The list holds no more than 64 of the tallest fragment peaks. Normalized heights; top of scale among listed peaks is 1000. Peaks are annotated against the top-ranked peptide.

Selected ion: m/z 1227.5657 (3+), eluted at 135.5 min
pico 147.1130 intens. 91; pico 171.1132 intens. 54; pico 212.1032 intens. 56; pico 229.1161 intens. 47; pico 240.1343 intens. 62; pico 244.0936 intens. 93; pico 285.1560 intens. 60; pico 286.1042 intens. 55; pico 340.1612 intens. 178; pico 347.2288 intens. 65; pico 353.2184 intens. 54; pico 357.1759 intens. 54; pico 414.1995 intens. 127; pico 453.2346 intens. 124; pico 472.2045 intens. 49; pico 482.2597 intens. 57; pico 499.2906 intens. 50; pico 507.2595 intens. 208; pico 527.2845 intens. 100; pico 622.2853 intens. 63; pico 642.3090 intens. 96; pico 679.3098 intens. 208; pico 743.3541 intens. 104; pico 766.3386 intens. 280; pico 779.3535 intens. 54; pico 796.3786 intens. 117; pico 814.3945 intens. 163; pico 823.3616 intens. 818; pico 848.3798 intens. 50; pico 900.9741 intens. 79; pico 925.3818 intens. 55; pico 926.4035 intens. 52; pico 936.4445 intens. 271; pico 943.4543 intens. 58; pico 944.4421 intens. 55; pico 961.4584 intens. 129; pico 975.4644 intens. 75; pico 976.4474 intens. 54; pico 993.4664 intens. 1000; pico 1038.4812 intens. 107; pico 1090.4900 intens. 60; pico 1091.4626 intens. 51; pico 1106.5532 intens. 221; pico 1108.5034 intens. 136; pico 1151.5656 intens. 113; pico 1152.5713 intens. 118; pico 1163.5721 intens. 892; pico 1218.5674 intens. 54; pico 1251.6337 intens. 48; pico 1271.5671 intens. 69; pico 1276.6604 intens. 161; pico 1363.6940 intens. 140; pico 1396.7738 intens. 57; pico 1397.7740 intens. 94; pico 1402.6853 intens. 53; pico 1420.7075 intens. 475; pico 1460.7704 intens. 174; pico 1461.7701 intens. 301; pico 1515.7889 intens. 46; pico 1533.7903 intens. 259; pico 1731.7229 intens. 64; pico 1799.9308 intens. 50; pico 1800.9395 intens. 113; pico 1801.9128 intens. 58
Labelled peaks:
y_1+	147.1130
y_3+	347.2288
y_4+	507.2595
y_5+	622.2853
y_6+	679.3098
y_6++	340.1612
y_7+	766.3386
y_8+	823.3616
y_9+	936.4445
y_10+	993.4664
y_11+	1106.5532
y_12+	1163.5721
y_13+	1276.6604
y_14+	1363.6940
y_15+	1420.7075
y_16+	1533.7903
b_2+	171.1132
b_3+	285.1560
b_4+	414.1995
b_5+	527.2845
b_6+	642.3090
b_7+	743.3541
b_8+	814.3945
b_9+	961.4584
b_10+	1108.5034
b_11+	1271.5671
b_15+	1731.7229
y_10-H2O+	975.4644
y_10-NH3+	976.4474
y_15-H2O+	1402.6853
y_16-H2O+	1515.7889
b_8-H2O+	796.3786
b_9-H2O+	943.4543
b_9-NH3+	944.4421
b_10-H2O+	1090.4900
b_10-NH3+	1091.4626
a_5+	499.2906
int LD	229.1161
int NE	244.0936
int LNE	357.1759
int NELD	472.2045
Top hit: GLNELDTAFM[+15.9949]YC[+57.0215]DGQSESILGSLGLGLGSGDC[+57.0215]TVK [99%]
Modifications: oxidation on M10, carbamidomethylation on C12 and carbamidomethylation on C32
Calculated monoisotopic mass: 3679.6692 Da
Matched intensity: 79%
Bond coverage: 26 of 34
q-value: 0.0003
Protein match: Aflatoxin B1 aldehyde reductase member 2 (Akr7a2, Q8CG45)
Location: 75-109
Taxon: Rattus norvegicus
Residues whose order the peaks leave open: G1-L2, C12-Q15, S16-I19, T33-V34

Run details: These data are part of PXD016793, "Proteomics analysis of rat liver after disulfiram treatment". Species: Rattus norvegicus. Sample details: strain: Sprague-Dawley; material: liver; treatment: none (standard diet alone); dose: 0 mg/kg body weight; medium: standard diet; time: 12 weeks. Proteolysis: trypsin. MS instrument: Q Exactive | fragmentation: HCD.